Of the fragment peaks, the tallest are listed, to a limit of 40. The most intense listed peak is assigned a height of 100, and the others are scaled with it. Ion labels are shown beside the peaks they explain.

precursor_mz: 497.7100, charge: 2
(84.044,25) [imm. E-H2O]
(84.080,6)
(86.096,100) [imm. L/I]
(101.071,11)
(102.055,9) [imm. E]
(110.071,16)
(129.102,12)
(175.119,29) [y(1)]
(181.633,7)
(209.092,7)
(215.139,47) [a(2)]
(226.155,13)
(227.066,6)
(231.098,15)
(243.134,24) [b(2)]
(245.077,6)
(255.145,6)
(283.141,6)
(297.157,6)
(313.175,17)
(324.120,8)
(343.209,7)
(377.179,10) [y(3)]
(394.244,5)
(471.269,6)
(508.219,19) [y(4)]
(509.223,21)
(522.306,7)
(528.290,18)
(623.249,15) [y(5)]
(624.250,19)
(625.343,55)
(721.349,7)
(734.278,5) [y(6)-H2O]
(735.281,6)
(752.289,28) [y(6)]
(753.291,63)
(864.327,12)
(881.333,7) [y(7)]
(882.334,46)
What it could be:
- IEEDMSDR (0.99)
Formula: C38H63N11O18S; Monoisotopic mass: 993.4073 Da; Intensity explained: 43%; Order not fixed by the main ion series: S6-D7

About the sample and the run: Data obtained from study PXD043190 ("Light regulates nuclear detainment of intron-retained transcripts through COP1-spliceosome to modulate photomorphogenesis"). Sample: Arabidopsis thaliana. The sample: genotype: DCS3 overexpression (HA tag); treatment: immunoprecipitation bait DCS3 (HA tag). The peptides come from proteins digested with trypsin. Mass spectrometer: Orbitrap Fusion. Fragmentation method: HCD.